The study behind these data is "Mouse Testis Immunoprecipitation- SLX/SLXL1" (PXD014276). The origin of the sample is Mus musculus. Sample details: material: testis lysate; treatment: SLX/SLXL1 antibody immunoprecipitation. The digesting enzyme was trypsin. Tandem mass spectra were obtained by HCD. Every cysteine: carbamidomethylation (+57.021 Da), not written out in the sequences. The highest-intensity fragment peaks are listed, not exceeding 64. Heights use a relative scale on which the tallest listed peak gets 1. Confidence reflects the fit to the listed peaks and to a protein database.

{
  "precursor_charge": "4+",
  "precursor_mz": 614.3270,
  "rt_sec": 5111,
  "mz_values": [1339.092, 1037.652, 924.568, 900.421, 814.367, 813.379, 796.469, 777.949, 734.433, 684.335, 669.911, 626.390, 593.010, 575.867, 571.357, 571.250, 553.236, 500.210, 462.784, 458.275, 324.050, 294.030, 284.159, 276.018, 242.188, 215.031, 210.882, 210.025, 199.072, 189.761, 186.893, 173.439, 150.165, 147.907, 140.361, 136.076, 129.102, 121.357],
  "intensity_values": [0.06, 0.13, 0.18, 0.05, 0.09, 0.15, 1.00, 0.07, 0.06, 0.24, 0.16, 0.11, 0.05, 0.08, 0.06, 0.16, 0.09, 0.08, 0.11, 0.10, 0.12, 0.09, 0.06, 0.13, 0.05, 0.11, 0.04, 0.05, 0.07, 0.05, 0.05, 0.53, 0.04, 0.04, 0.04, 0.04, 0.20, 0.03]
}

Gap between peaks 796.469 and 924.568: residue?
Taking the difference yields 128.099, in agreement with lysine (K), residue mass 128.095.

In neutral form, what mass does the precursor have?
2453.279 Da; that is (m/z − 1.00728) times 4.

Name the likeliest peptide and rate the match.
SSSHTAIESSESTLLKPQLSVPR
ID confidence: near certain
Alternatives: none found

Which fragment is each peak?
int(LK) 242.188 | int(SVP) 284.159 | y4 458.275 | y8^2 462.784 | b5 500.210 | b6-H2O 553.236 | b6 571.250 | y5 571.357 | y10^2 575.867 | y11^2 626.390 | y12^2 669.911 | b7 684.335 | y13^2 734.433 | y14^2 777.949 | y7 796.469 | b8 813.379 | b9 900.421 | y8 924.568 | y9 1037.652

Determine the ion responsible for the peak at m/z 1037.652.
m/z 1037.652, ion y9, the last 9 residues (LKPQLSVPR), charge 1+.